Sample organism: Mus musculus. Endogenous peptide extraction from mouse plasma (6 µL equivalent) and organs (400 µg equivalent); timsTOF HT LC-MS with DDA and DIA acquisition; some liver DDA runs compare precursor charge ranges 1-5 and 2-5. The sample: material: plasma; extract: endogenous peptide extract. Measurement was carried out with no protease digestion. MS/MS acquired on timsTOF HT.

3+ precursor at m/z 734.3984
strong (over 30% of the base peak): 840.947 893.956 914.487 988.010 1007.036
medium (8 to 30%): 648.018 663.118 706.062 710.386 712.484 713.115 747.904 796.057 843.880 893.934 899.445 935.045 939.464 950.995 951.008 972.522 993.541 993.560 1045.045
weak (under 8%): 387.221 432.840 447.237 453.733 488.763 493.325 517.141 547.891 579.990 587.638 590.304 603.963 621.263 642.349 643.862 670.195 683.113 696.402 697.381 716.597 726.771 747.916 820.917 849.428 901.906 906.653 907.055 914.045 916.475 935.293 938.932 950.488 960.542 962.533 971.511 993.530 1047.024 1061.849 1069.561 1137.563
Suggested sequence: LLFFWTRPAPGRLPSDSALG
Estimated confidence: 99%
PTMs: none
Mass error: -2.7 ppm
Explained intensity: 37%
Bond coverage: 10 of 19
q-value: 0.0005
Fragment matches: 1007.04 (b18++); 914.49 (y17++); 988.01 (y18++); 840.95 (y16++); 972.52 (y10); 747.90 (y15++); 971.51 (b17++); 962.53 (b17-H2O++); 697.38 (y14++); 643.86 (b11++); 1069.56 (y11)